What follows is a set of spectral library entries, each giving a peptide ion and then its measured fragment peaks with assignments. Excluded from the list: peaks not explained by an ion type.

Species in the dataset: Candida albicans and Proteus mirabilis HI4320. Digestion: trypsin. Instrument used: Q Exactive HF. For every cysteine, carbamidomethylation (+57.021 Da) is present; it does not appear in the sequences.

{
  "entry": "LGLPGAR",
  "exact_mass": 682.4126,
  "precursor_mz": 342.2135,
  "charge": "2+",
  "peaks": [[127.09, 9, "internal PG-CO"], [143.12, 17, "a2"], [155.08, 34, "internal PG"], [158.09, 15, "y1-NH3"], [171.11, 26, "b2"], [175.12, 44, "y1"], [226.12, 11, "internal PGA"], [268.17, 21, "internal GLP"], [286.15, 5, "y3-NH3"], [303.18, 20, "y3"], [382.22, 6, "y4-H2O"], [383.21, 29, "y4-NH3"], [400.23, 100, "y4"], [570.34, 24, "y6"]]
}
Certainty: good, 95%